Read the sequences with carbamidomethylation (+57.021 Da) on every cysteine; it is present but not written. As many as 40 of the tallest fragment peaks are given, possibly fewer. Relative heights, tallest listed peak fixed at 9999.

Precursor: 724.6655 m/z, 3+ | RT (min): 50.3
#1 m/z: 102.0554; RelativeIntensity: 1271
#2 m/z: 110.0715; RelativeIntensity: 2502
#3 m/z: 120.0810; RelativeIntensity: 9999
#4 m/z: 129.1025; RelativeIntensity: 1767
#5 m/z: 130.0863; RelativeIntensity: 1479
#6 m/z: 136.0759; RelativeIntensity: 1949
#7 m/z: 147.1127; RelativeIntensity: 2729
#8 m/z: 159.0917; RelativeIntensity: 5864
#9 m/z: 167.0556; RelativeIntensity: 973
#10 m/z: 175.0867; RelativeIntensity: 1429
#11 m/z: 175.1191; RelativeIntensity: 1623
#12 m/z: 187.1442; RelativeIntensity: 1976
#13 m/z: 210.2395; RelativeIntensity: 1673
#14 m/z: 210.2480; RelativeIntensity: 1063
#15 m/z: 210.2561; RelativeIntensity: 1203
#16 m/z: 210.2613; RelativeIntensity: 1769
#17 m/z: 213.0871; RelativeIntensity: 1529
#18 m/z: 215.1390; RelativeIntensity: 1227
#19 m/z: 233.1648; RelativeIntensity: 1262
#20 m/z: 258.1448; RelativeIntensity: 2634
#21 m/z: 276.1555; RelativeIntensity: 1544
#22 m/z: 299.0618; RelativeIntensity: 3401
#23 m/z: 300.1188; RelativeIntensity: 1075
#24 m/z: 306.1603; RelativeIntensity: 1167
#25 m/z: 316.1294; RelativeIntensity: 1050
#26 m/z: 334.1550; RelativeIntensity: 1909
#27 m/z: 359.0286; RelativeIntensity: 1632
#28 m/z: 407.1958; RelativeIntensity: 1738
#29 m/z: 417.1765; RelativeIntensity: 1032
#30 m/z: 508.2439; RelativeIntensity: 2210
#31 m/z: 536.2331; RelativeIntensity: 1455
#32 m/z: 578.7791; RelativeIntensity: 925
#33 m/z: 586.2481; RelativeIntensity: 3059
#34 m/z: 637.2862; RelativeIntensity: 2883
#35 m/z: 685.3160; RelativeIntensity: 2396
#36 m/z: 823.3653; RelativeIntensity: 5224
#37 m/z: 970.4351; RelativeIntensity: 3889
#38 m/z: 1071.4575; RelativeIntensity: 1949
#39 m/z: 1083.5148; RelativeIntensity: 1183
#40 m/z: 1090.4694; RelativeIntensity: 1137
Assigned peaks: y1 at 147.1127, y2 at 276.1555, y3 at 407.1958, y4 at 508.2439, y5 at 637.2862, y6 at 823.3653, y7 at 970.4351, y8 at 1083.5148, b5 at 586.2481, b6 at 685.3160, y1-H2O at 129.1025, y1-NH3 at 130.0863, y2-H2O at 258.1448, b6-H2O++ at 334.1550, b10-H2O at 1071.4575, b10-H2O++ at 536.2331, internal TL-CO at 187.1442, internal TL at 215.1390, internal WE at 316.1294, internal WET at 417.1765, imm(E) at 102.0554, imm(H) at 110.0715, imm(F) at 120.0810, imm(W) at 159.0917
Sequences that fit:
1) VAM[Oxidation]HMVSSETLFWETMEK (50%)
2) VAMHM[Oxidation]VSSETLFWETMEK (45%)
From protein: ATP phosphoribosyltransferase (hisG, Q8X8T4)
Protein positions: 263-280
Taxon: Escherichia coli
Observed mass: 2170.975 Da

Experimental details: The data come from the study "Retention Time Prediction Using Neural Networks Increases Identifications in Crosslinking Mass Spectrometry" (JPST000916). The sample originates from Escherichia coli. Sample details: strain: K-12 BW25113; material: cell lysate (soluble high molecular weight proteome); treatment: crosslinked with disuccinimidyl suberate; extract: SEC fractions pooled, SCX and hSAX fractionation; fraction: SCX 18, hSAX 10. Protease for the digest: trypsin. MS used: Q Exactive.